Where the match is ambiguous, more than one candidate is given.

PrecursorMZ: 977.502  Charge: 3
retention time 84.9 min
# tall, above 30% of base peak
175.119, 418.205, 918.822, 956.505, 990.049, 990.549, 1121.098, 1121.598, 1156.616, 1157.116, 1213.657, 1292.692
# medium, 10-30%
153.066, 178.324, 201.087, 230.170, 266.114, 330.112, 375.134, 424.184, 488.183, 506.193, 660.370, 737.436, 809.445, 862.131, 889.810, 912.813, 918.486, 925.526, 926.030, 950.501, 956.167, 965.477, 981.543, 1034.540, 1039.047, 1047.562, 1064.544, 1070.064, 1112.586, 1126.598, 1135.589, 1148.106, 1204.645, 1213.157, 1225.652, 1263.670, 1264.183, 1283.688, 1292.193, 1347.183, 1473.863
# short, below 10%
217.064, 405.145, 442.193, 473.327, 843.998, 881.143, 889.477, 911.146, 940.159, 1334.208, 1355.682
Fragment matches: y1 175.12; y3 418.21; y10 1473.86; y10++ 737.44; y12++ 844.00; y13++ 925.53; y14++ 990.05; y15++ 1047.56; y16++ 1121.10; y17++ 1156.62; y18++ 1213.16; y19++ 1263.67; y20++ 1292.19; b2 201.09; b4 405.15; b5 506.19; y14-NH3++ 981.54; y15-NH3++ 1039.05; y16-NH3++ 1112.59; y17-NH3++ 1148.11; y18-NH3++ 1204.65; y20-NH3++ 1283.69; b3-H2O 330.11; b5-CH4SO 442.19; b5-H2O 488.18; parent-CH4SO+++ 956.17; tag ion 230.17; y13++ M+1 926.03; y14++ M+1 990.55; y16++ M+1 1121.60; y17++ M+1 1157.12; y18++ M+1 1213.66; y20++ M+1 1292.69
Potential peptides: {"(+42.01)-ASM(+15.99)GTLAFDEYGRPFLIIK(+229.16)DQDR": "high, 99%"}
Modified residues: acetylation on the N-terminus, oxidation on M3 and a TMT 6/10/11-plex tag on K19; Explained intensity: 65%; Bonds covered: 13 of 22; Protein match: T-complex protein 1 subunit epsilon (CCT5, P48643); Order not shown by the fragments: A1-S2, G12-R13, P14-D20, Q21-D22

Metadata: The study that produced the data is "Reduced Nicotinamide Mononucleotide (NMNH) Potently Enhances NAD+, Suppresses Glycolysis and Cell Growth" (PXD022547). Organism(s): Homo sapiens. Digest: trypsin. MS instrument: Orbitrap Fusion Lumos | fragmentation: HCD.